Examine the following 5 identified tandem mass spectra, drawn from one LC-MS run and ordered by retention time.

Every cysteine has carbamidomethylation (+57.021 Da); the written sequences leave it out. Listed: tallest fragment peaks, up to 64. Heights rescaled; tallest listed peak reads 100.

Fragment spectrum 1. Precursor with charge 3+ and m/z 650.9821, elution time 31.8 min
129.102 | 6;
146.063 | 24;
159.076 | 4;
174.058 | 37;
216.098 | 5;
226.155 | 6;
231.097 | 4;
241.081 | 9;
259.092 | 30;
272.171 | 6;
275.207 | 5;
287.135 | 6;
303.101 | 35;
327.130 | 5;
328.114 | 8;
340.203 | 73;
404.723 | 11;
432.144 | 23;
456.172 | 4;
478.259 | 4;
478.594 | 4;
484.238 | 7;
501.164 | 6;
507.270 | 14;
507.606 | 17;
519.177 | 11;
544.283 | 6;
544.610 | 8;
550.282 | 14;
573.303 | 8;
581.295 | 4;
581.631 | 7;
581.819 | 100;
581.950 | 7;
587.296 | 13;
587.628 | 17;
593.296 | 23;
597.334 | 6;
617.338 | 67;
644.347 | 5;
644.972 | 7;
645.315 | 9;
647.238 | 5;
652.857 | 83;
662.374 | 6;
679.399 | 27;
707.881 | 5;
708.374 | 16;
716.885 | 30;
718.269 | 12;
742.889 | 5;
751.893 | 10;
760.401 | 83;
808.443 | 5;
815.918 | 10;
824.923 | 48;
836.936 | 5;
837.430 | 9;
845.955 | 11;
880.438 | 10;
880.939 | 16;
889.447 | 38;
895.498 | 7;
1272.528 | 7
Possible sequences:
* [Acetyl]-MEESQAAPKEEPGPRPR | confident, 99%
Modifications: acetylation on the N-terminus
Elemental formula: C81H131N25O29S
Mass error: -1.1 ppm
Fragment matches:
ion	m/z
y2 +PR	272.17
y6	679.40
y6^2	340.20
y7 +E	808.44
y7^2	404.72
y10^2 +PKE	581.82
y11^2 +A	617.34
y12^2 +A	652.86
y13^2 +Q	716.89
y14^2 +S	760.40
y14^3	507.27
y15^2 +E	824.92
y15^3	550.28
y16^2 +E	889.45
y16^3	593.30
b1 +[Acetyl]-M	174.06
b2 +E	303.10
b3 +E	432.14
b4 +S	519.18
b5 +Q	647.24
b6 +A	718.27
y6-NH3	662.37
y10-NH3^2	573.30
y12-NH3^2	644.35
y13-H2O^2	707.88
y13-NH3^2	708.37
y14-NH3^2	751.89
y15-H2O^2	815.92
y16-H2O^2	880.44
y16-NH3^2	880.94
b4-H2O	501.16
a1	146.06
internal-SQ	216.10
internal-PK	226.16
internal-EE-CO	231.10
internal-EE-H2O	241.08
internal-EE	259.09
internal-SQA	287.14
internal-PKEE	484.24
internal-PKEEP	581.30
y14^3 13C	507.61

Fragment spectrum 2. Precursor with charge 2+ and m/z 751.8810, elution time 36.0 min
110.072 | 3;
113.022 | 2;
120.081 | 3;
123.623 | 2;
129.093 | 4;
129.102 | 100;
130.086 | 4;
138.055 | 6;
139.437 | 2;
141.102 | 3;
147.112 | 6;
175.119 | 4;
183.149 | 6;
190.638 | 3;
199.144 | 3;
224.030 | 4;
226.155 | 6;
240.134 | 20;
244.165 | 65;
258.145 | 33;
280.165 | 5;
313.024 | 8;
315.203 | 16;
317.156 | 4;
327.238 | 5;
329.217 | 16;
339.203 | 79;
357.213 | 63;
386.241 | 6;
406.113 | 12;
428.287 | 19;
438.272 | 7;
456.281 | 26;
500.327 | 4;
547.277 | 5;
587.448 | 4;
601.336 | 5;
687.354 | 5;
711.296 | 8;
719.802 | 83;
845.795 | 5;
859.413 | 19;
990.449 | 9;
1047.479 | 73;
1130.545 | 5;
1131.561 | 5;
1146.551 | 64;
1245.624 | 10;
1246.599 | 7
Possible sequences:
* EKVVGMEESQAAPK | confident, 99%
Modifications: none
Elemental formula: C63H107N17O23S
Mass error: +1.9 ppm
Fragment matches:
ion	m/z
y1 +K	147.11
y2 +P	244.17
y3 +A	315.20
y4 +A	386.24
y6 +SQ	601.34
y8 +EE	859.41
y9 +M	990.45
y10 +G	1047.48
y11 +V	1146.55
y12 +V	1245.62
y13^2 +K	687.35
b2 +EK	258.15
b3 +V	357.21
b4 +V	456.28
y1-H2O	129.10
y1-NH3	130.09
y2-H2O	226.16
b2-H2O	240.13
b3-H2O	339.20
b4-H2O	438.27
a3	329.22
a4	428.29
internal-VV	199.14
internal-KVV	327.24

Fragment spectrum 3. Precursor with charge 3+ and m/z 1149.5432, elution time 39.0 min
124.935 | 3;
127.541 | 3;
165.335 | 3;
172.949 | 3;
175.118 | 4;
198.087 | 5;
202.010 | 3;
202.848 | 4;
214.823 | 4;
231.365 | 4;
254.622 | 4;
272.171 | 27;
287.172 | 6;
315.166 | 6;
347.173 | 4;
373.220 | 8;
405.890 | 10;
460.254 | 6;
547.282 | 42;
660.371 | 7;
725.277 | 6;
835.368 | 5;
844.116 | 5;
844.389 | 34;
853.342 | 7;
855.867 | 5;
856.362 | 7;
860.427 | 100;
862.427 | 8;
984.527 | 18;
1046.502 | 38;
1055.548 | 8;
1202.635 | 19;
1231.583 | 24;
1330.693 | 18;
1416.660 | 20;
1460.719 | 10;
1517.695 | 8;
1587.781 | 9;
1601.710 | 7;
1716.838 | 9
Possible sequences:
* SAVVANRTQAFQEQEQGQGQGQGEPCISSTPR via the M+1 peak | fairly confident, 85%
Modifications: only the fixed ones
Elemental formula: C140H225N47O53S
Fragment matches:
ion	m/z
y1 +R	175.12
y2 +P	272.17
y3 +T	373.22
y4 +S	460.25
y5 +S	547.28
y6 +I	660.37
y9 +EPC	1046.50
y11 +QG	1231.58
y13 +QG	1416.66
y15 +QG	1601.71
internal-QAF	347.17

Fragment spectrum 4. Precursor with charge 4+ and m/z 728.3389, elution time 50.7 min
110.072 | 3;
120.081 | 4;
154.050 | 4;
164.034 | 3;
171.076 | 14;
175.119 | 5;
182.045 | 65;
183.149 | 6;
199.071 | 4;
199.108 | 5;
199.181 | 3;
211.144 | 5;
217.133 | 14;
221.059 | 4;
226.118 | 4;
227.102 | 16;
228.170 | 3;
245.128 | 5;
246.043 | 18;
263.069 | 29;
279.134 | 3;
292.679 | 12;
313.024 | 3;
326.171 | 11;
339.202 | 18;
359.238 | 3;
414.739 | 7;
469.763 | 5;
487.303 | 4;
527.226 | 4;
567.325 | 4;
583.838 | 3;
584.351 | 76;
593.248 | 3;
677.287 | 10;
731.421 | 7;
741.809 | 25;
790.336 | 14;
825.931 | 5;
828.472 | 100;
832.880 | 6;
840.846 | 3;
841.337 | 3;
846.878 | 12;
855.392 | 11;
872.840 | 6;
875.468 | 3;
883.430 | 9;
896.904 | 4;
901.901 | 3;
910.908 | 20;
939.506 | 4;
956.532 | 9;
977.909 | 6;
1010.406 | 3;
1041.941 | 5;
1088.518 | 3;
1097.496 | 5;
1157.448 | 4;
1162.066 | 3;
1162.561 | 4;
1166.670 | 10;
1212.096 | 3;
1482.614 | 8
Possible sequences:
* DM[Oxidation]PEVFSSHESSHEEPLQPFPQLAR | fairly confident, 90%
Modifications: oxidation on M2
Elemental formula: C127H188N34O43S
Mass error: -0.9 ppm
Fragment matches:
ion	m/z
y1 +R	175.12
y3 +LA	359.24
y4 +Q	487.30
y5 +P	584.35
y5^2	292.68
y6 +F	731.42
y7 +P	828.47
y7^2	414.74
y8 +Q	956.53
y10 +PL	1166.67
y10^2	583.84
y19^2	1088.52
y20^2 +F	1162.07
y23^3 +PEV	883.43
b2 +DM[Oxidation]	263.07
b15^2	872.84
b17^2 +PL	977.91
b18^2 +Q	1041.94
y5-NH3	567.33
y8-NH3	939.51
b2-CH4SO	199.07
b10-H2O	1157.45
internal-PL-CO	183.15
internal-PE-CO	199.11
internal-PL	211.14
internal-PF-CO	217.13
internal-QP	226.12
internal-PE	227.10
internal-PF	245.13
internal-PEV	326.17
internal-PLQ	339.20
Imm-H	110.07
Imm-F	120.08
y20^2 13C	1162.56

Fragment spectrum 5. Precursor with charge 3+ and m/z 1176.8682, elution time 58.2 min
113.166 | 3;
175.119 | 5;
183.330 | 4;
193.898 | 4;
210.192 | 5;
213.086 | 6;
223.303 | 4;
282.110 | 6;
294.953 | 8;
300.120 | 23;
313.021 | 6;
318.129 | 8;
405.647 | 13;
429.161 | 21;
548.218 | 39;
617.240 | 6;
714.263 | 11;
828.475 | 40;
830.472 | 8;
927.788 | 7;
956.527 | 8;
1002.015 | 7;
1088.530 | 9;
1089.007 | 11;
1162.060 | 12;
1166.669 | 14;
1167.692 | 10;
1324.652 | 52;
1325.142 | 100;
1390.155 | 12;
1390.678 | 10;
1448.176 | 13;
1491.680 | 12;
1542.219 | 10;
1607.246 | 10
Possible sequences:
* [Acetyl]-STSETSDMPEVFSSHESSHEEPLQPFPQLAR | fairly confident, 90%
Modifications: acetylation on the N-terminus
Elemental formula: C151H226N40O56S
Mass error: +1.2 ppm
Fragment matches:
ion	m/z
y1 +R	175.12
y7	828.48
y8 +Q	956.53
y10 +PL	1166.67
y19^2	1088.53
y20^2 +F	1162.06
y23^2 +PEV	1324.65
y24^2 +M	1390.16
b3 +[Acetyl]-STS	318.13
b5 +ET	548.22
b2-H2O	213.09
b3-H2O	300.12
b4-H2O	429.16
b6-H2O	617.24
y23^2 13C	1325.14

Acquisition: organism=Homo sapiens. MS2 fragmentation method: HCD.